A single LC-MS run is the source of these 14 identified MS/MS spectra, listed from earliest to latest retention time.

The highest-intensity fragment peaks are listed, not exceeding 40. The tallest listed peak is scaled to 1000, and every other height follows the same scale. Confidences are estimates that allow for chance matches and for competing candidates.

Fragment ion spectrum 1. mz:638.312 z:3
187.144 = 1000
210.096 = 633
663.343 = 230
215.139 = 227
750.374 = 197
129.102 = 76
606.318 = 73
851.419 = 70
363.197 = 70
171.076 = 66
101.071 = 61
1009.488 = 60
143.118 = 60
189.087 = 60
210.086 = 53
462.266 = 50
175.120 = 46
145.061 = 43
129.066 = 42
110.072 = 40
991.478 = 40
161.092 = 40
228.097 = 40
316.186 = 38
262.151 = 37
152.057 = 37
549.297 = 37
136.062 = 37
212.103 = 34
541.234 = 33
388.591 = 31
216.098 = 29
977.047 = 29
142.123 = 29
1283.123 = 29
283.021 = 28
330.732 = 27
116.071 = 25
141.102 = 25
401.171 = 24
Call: TITSTSGGQAGTTSGGSVTSR
How sure: very high
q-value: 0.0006
Order not shown by the fragments: T1-I2, S4-A10, G11-T12
What each peak is:
a(2): 187.14
y(7): 663.34
b(2): 215.14
y(8): 750.37
y(6): 606.32
y(9): 851.42
y(3): 363.20
internal-TS-18: 171.08
immonium Q: 101.07
y(11): 1009.49
internal-TS: 189.09
y(4): 462.27
y(1): 175.12
internal-SG: 145.06
internal-AG: 129.07
y(11)-18: 991.48
internal-TS-28: 161.09
b(3): 316.19
y(2): 262.15
y(5): 549.30

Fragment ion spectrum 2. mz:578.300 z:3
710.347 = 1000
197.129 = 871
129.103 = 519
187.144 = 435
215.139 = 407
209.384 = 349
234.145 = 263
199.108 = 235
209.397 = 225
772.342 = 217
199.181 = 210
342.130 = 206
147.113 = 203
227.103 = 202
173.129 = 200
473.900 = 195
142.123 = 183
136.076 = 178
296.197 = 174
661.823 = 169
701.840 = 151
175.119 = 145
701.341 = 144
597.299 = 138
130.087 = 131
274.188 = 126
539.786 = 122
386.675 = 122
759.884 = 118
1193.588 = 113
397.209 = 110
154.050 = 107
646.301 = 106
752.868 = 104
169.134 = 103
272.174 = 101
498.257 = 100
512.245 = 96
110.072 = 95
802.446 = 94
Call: ITVPEDSTHRVTYSK
How sure: very high
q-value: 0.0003
Order not shown by the fragments: I1-T2, S7-V11
What each peak is:
y(12)^2+: 710.35
b(2)-18: 197.13
y(1)-18: 129.10
a(2): 187.14
b(2): 215.14
y(2): 234.15
y(3)^2+: 199.11
internal-PED: 342.13
y(1): 147.11
internal-PE: 227.10
y(12)^3+: 473.90
immonium Y: 136.08
b(3)-18: 296.20
y(11)^2+: 661.82
y(12)-17^2+: 701.84
y(12)-18^2+: 701.34
y(10)^2+: 597.30
y(1)-17: 130.09
y(9)^2+: 539.79
y(13)^2+: 759.88
y(10): 1193.59
y(3): 397.21
y(4): 498.26
immonium H: 110.07

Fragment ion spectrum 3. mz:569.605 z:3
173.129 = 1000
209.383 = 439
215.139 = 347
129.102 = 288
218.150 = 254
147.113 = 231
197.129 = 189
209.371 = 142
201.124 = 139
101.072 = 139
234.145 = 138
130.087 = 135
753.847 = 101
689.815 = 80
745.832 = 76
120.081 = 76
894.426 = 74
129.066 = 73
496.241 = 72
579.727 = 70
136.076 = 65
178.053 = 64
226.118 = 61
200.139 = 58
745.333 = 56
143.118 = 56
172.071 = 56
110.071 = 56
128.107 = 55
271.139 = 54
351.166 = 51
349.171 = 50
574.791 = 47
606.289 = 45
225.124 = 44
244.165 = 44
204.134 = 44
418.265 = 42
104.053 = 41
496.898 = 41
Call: SLQDDMARQDESIAK
How sure: high
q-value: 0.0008
Order not shown by the fragments: S1-L2, M6-E11, S12-I13
What each peak is:
a(2): 173.13
y(1)-18: 129.10
y(2): 218.15
y(1): 147.11
b(2): 201.12
immonium Q: 101.07
y(1)-17: 130.09
y(13)^2+: 753.85
y(12)^2+: 689.82
b(13)^2+ isotope: 745.83
y(2)-18: 200.14
b(13)^2+: 745.33
y(10)^2+: 574.79
y(4): 418.27
immonium M: 104.05

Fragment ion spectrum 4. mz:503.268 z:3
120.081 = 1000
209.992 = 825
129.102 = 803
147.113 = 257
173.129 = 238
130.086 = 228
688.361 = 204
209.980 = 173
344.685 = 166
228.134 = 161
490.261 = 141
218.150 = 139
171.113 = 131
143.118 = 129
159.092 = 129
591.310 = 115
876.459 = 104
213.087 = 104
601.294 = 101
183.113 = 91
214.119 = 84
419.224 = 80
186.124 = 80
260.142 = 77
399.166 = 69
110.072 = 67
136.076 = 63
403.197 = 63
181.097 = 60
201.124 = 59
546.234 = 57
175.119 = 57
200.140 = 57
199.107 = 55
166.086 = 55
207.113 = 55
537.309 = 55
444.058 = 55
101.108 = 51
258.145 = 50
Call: MKINVSFPTAGSQK
How sure: high
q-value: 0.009
Order not shown by the fragments: M1-K2, I3-F7, G11-Q13
What each peak is:
immonium F: 120.08
y(1)-18: 129.10
y(1): 147.11
y(1)-17: 130.09
y(7): 688.36
y(7)^2+: 344.69
y(5): 490.26
y(6): 591.31
y(4): 419.22
b(2): 260.14
immonium K: 101.11
y(2)-17: 258.15

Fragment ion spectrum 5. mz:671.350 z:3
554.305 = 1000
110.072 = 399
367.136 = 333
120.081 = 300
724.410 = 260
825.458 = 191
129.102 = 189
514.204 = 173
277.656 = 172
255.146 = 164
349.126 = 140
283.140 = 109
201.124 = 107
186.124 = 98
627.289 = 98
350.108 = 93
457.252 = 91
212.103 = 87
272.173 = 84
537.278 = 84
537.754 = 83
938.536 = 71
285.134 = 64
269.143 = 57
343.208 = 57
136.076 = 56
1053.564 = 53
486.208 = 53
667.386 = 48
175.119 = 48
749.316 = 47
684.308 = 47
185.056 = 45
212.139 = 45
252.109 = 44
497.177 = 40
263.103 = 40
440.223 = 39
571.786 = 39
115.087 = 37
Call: DNHFLGKFDLTGIPNAPR
How sure: very high
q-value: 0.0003
Order not shown by the fragments: D1-H3, K7-F8
What each peak is:
y(5): 554.31
immonium H: 110.07
b(3): 367.14
immonium F: 120.08
y(7): 724.41
y(8): 825.46
b(4): 514.20
y(5)^2+: 277.66
y(2)-17: 255.15
b(3)-18: 349.13
internal-PNA: 283.14
internal-GK: 186.12
b(5): 627.29
b(3)-17: 350.11
y(4): 457.25
internal-PN: 212.10
y(2): 272.17
y(5)-17: 537.28
b(9)^2+: 537.75
y(9): 938.54
internal-HF: 285.13
y(5)-17^2+: 269.14
y(3): 343.21
y(10): 1053.56
a(4): 486.21
y(6): 667.39
y(1): 175.12
b(6): 684.31
internal-NH: 252.11
b(4)-17: 497.18
internal-FD: 263.10
y(4)-17: 440.22

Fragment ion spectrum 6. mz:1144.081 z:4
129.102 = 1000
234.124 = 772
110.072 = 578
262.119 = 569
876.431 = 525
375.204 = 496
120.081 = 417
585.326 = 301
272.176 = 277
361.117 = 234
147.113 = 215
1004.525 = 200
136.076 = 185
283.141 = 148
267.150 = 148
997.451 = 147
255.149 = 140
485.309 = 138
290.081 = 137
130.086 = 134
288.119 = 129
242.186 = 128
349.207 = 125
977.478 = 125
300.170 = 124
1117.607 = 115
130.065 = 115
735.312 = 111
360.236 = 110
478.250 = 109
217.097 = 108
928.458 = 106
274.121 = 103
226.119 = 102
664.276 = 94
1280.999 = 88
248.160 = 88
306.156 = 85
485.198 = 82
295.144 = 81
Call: NFIC[Carbamidomethyl]EAPAHPAAQRPQFQIEPEHLFITEALIKPATEETTK
How sure: high
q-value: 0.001
Protein's organism: Macrostomum lignano
Order not shown by the fragments: N1-F2, C4-E5, P7-L30, P33-E36
What each peak is:
y(1)-18: 129.10
a(2): 234.12
immonium H: 110.07
b(2): 262.12
y(8): 876.43
b(3): 375.20
immonium F: 120.08
internal-C[Carbamidomethyl]EA: 361.12
y(1): 147.11
y(9): 1004.53
internal-C[Carbamidomethyl]E: 290.08
y(1)-17: 130.09
internal-IK: 242.19
y(3): 349.21
y(10): 1117.61
b(6): 735.31
y(4): 478.25
internal-IC[Carbamidomethyl]: 274.12
internal-PQ: 226.12
b(5): 664.28
y(2): 248.16
internal-PAH: 306.16
y(5)-18^2+: 295.14

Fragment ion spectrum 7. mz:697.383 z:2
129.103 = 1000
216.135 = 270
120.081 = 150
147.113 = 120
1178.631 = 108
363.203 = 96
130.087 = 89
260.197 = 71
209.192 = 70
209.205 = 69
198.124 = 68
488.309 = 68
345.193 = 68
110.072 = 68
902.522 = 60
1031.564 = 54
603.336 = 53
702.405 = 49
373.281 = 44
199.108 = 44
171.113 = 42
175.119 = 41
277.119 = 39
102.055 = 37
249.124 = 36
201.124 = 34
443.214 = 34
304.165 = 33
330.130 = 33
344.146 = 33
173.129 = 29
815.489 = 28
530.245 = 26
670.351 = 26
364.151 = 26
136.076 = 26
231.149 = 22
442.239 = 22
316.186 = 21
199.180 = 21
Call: SKFESLVDDLIK
How sure: very high
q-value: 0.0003
Order not shown by the fragments: S1-K2
What each peak is:
y(1)-18: 129.10
b(2): 216.14
immonium F: 120.08
y(1): 147.11
y(10): 1178.63
b(3): 363.20
y(1)-17: 130.09
y(2): 260.20
b(2)-18: 198.12
y(4): 488.31
b(3)-18: 345.19
y(8): 902.52
y(9): 1031.56
y(5): 603.34
y(6): 702.41
y(3): 373.28
b(2)-17: 199.11
internal-FE: 277.12
immonium E: 102.06
internal-FE-28: 249.12
internal-SL: 201.12
internal-LVDD: 443.21
internal-VDD: 330.13
internal-DDL: 344.15
internal-SL-28: 173.13
y(7): 815.49
internal-FES: 364.15

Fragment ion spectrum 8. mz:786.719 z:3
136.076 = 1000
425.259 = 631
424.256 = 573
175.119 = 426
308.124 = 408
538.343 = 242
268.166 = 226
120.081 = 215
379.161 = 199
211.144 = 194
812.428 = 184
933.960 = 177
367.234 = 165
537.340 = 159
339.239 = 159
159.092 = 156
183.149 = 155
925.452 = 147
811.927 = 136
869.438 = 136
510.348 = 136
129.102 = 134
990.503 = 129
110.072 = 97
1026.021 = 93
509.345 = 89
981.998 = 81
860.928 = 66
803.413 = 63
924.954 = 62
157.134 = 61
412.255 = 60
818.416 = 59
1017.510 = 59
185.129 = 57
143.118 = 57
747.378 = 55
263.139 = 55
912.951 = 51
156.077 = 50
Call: SGYALEDSSGFAERLEAMLRR
How sure: high
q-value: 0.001
Order not shown by the fragments: S1-Y3, S8-R20
What each peak is:
immonium Y: 136.08
y(1): 175.12
b(3): 308.12
immonium F: 120.08
b(4): 379.16
y(14)^2+ isotope: 812.43
y(16)^2+: 933.96
y(16)-17^2+: 925.45
y(14)^2+: 811.93
y(15)^2+: 869.44
y(17)^2+: 990.50
y(18)^2+: 1026.02
y(17)-17^2+: 982.00
y(15)-17^2+: 860.93
y(14)-17^2+: 803.41
y(16)-18^2+: 924.95
internal-AL-28: 157.13
y(18)-17^2+: 1017.51
internal-AL: 185.13

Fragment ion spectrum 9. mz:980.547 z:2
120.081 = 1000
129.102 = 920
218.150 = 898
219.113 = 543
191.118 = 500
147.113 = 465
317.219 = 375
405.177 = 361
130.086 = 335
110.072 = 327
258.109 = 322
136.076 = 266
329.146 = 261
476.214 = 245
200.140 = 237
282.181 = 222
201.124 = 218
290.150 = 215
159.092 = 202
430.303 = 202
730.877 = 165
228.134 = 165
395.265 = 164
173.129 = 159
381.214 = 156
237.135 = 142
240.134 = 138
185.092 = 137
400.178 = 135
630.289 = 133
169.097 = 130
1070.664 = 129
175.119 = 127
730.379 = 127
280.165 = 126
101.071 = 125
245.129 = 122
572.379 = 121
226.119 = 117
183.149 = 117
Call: FAADAATLEKQIEAALVAK
How sure: high
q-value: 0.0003
Order not shown by the fragments: F1-A2, A6-E9, K10-E13
What each peak is:
immonium F: 120.08
y(1)-18: 129.10
y(2): 218.15
b(2): 219.11
a(2): 191.12
y(1): 147.11
y(3): 317.22
b(4): 405.18
y(1)-17: 130.09
internal-AAD: 258.11
internal-AADA: 329.15
b(5): 476.21
y(2)-18: 200.14
y(2)-17: 201.12
b(3): 290.15
y(4): 430.30
b(14)^2+ isotope: 730.88
b(7)-18: 630.29
y(10): 1070.66
b(14)^2+: 730.38
immonium Q: 101.07
y(6): 572.38

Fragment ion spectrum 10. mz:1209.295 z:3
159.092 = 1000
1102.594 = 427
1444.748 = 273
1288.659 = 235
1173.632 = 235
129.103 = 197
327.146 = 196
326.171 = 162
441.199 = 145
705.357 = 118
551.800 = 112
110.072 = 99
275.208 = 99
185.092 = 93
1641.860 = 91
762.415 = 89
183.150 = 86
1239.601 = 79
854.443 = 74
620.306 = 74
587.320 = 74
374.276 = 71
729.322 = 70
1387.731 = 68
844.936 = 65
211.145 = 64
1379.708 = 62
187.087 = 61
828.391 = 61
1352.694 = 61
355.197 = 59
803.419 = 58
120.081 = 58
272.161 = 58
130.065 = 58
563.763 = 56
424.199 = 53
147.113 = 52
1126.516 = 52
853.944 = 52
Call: ASWPLDDAATAHYALLGLTTLGVDAPSGVC[Carbamidomethyl]EVVKK
How sure: high
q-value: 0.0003
Order not shown by the fragments: A1-L21, P26-V29, C30-V32
What each peak is:
immonium W: 159.09
y(10): 1102.59
y(14): 1444.75
y(12): 1288.66
y(11): 1173.63
y(1)-18: 129.10
b(3)-18: 327.15
internal-PLD: 326.17
internal-PLDD: 441.20
y(10)^2+: 551.80
immonium H: 110.07
y(2): 275.21
internal-PS: 185.09
y(16)-17: 1641.86
y(6): 762.42
internal-PL-28: 183.15
y(11)^2+: 587.32
y(3): 374.28
y(13): 1387.73
internal-PL: 211.15
internal-GLT: 272.16
b(4)-18: 424.20
y(1): 147.11

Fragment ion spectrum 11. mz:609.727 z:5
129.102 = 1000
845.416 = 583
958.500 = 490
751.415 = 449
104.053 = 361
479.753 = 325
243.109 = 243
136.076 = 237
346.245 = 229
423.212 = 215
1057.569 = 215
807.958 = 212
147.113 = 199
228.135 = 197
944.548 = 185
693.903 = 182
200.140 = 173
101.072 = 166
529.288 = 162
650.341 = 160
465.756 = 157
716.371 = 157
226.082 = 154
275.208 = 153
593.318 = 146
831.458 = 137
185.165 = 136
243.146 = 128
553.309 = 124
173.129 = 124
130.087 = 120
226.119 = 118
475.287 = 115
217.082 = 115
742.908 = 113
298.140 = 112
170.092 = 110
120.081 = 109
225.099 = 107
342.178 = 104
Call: IGRPEYELVQNMIDTVNKLNELEAKK
How sure: very high
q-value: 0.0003
Order not shown by the fragments: I1-E5, T15-K18, N20-L22
What each peak is:
y(1)-18: 129.10
b(7): 845.42
b(8): 958.50
y(13)^2+: 751.42
immonium M: 104.05
b(8)^2+: 479.75
internal-QN: 243.11
immonium Y: 136.08
y(3): 346.25
b(7)^2+: 423.21
b(9): 1057.57
y(14)^2+: 807.96
y(1): 147.11
internal-VQ: 228.14
y(8): 944.55
y(12)^2+: 693.90
internal-AK: 200.14
immonium Q: 101.07
b(9)^2+: 529.29
b(11)^2+: 650.34
b(6): 716.37
y(2): 275.21
b(10)^2+: 593.32
y(7): 831.46
internal-NK: 243.15
b(5): 553.31
y(1)-17: 130.09
y(4): 475.29
internal-DT: 217.08
y(13)-17^2+: 742.91
internal-VQN: 342.18

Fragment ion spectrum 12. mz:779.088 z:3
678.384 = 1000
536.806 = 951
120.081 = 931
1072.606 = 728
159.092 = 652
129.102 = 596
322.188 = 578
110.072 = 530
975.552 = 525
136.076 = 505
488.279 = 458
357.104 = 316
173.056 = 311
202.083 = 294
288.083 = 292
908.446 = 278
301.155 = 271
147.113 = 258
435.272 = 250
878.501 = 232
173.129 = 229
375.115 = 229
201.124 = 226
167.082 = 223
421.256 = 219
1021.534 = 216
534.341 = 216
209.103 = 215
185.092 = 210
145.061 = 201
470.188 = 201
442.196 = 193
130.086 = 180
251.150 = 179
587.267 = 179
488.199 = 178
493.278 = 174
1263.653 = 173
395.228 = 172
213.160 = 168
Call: DGDSLVIAHILEPPSLPSFSLK
How sure: very high
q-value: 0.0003
Order not shown by the fragments: D1-G2, I7-H9, L11-E12, S15-L16, P17-L21
What each peak is:
y(6): 678.38
y(10)^2+: 536.81
immonium F: 120.08
y(10): 1072.61
y(1)-18: 129.10
internal-IAH: 322.19
immonium H: 110.07
y(9): 975.55
y(9)^2+: 488.28
b(4)-18: 357.10
b(2): 173.06
b(3): 288.08
b(9): 908.45
y(1): 147.11
internal-IAHI: 435.27
y(8): 878.50
internal-SL-28: 173.13
b(4): 375.12
internal-SL: 201.12
internal-PS-18: 167.08
internal-VIAH: 421.26
b(10): 1021.53
internal-AH: 209.10
internal-PS: 185.09
a(2): 145.06
b(5)-18: 470.19
y(1)-17: 130.09
internal-HI: 251.15
b(6): 587.27
b(5): 488.20
internal-HILE: 493.28
b(12): 1263.65
internal-PPSL: 395.23
internal-LV: 213.16

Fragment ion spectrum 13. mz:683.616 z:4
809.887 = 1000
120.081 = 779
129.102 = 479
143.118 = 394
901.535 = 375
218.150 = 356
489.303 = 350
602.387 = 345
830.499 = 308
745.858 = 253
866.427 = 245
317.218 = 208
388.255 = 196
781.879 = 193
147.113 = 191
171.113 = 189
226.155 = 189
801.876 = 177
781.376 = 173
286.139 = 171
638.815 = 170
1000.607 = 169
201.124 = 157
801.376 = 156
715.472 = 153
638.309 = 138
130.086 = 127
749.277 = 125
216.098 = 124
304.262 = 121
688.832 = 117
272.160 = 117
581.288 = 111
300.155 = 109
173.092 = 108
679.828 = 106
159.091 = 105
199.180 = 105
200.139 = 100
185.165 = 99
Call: KPGMTRDDLFNTNAGIVADLITAVAK
How sure: very high
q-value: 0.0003
Order not shown by the fragments: K1-P2, G3-F10
What each peak is:
b(15)^2+: 809.89
immonium F: 120.08
y(1)-18: 129.10
internal-GI-28: 143.12
y(9): 901.54
y(2): 218.15
y(5): 489.30
y(6): 602.39
y(8): 830.50
b(13)^2+: 745.86
b(16)^2+: 866.43
y(3): 317.22
y(4): 388.26
b(14)^2+ isotope: 781.88
y(1): 147.11
internal-GI: 171.11
b(2): 226.16
b(15)-17^2+ isotope: 801.88
b(14)^2+: 781.38
internal-VAD: 286.14
b(11)^2+ isotope: 638.82
y(10): 1000.61
y(2)-17: 201.12
b(15)-17^2+: 801.38
y(7): 715.47
b(11)^2+: 638.31
y(1)-17: 130.09
internal-NT: 216.10
b(12)^2+: 688.83
internal-TAV: 272.16
b(10)^2+: 581.29
internal-ADL: 300.16
internal-TA: 173.09
b(12)-18^2+: 679.83
y(2)-18: 200.14

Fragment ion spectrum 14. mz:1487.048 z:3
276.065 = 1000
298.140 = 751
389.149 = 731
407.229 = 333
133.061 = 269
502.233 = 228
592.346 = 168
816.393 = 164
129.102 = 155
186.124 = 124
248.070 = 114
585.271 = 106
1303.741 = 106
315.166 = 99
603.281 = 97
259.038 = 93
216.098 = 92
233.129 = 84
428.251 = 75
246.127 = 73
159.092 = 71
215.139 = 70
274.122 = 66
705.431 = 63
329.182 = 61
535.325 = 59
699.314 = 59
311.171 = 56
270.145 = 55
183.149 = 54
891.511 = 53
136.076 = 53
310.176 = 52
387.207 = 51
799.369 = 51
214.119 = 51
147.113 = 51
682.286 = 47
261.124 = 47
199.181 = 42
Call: DC[Carbamidomethyl]ILTNVAETADGGYFWEGLEDEVDKDIPITTWLGKPYK
How sure: high
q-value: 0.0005
Order not shown by the fragments: D1-C2, N6-V7, A8-I28, P29-T32
What each peak is:
b(2): 276.07
b(3): 389.15
y(3): 407.23
b(4): 502.23
y(5): 592.35
b(7): 816.39
y(1)-18: 129.10
internal-GK: 186.12
a(2): 248.07
b(5)-18: 585.27
y(11): 1303.74
internal-TNV: 315.17
b(5): 603.28
internal-TN: 216.10
internal-PY-28: 233.13
internal-LTNV: 428.25
internal-C[Carbamidomethyl]I-28: 246.13
immonium W: 159.09
internal-LT: 215.14
internal-C[Carbamidomethyl]I: 274.12
y(6): 705.43
internal-LTN: 329.18
y(4): 535.33
b(6)-18: 699.31
internal-LTN-18: 311.17
y(7): 891.51
immonium Y: 136.08
y(2): 310.18
internal-C[Carbamidomethyl]IL: 387.21
b(7)-17: 799.37
internal-NV: 214.12
y(1): 147.11
internal-PY: 261.12

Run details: The sample was sourced from Macrostomum lignano. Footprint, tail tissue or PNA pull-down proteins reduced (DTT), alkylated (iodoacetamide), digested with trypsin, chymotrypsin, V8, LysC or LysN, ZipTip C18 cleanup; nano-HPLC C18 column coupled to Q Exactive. Recorded for this sample: strain: DV1. For digestion, trypsin was used. Acquisition details: instrument Q Exactive, fragmentation HCD.